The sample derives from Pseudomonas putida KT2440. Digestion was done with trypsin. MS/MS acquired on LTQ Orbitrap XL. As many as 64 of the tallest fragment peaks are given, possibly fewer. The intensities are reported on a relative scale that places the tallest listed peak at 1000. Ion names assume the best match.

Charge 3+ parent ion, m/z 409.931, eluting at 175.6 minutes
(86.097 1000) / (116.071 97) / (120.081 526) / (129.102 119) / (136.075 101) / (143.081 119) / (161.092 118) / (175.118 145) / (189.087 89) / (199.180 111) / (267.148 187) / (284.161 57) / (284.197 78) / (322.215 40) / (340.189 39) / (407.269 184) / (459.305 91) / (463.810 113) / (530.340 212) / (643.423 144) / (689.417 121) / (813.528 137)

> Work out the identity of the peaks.
175.118 y1 | 459.305 y4 | 530.340 y5 | 643.423 y6 | 322.215 y6^2 | 813.528 y8 | 407.269 y8^2 | 463.810 y9^2 | 189.087 b2 | 284.161 b3-H2O | 161.092 a2 | 284.197 internal-LLG | 86.097 imm. L/I

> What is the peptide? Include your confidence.
STLLGLIAGVKR, 99%

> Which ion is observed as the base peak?
m/z 86.097 is labelled imm. L/I, which refers to the immonium ion of leucine or isoleucine.

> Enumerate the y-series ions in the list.
y1, y4, y5, y6, y8 and y9.

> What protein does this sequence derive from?
Ribosome-associated ATPase (rbbA, Q88CH4), residues 45 to 56.